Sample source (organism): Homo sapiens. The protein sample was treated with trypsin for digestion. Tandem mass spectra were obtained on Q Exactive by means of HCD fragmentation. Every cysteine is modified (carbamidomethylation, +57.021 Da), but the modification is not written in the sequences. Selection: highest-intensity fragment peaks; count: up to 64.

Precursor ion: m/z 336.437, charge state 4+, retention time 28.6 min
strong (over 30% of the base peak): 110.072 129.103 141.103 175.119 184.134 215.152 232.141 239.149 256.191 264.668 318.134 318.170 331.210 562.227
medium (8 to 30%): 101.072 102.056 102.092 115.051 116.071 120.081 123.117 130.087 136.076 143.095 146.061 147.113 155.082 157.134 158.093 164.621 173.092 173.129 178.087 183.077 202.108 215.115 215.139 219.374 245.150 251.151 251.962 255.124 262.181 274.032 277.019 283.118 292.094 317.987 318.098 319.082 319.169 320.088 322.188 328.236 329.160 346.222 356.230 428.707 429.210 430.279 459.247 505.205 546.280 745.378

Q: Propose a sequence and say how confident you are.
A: K[GG]LLEAQSHFR
Estimated probability: 99%

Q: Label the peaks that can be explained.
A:
immonium Q 101.072
immonium E 102.056
immonium H 110.072
immonium F 120.081
y1-NH3 158.093
y1 175.119
a1 215.152
y2 322.188
a2 328.236
y5-NH3^2 329.160
b2 356.230
y7-H2O^2 428.707
y7-H2O^2 M+1 429.210
y3 459.247
y4 546.280
y6 745.378

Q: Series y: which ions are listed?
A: y1, y2, y3, y4 and y6.

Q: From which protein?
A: Spectrin alpha chain, non-erythrocytic 1 (SPTAN1, Q13813), residues 2078 to 2087.

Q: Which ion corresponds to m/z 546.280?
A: The identity of the m/z 546.280 peak is y4: the last 4 residues (SHFR), charge 1+.

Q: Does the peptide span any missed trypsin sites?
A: None present.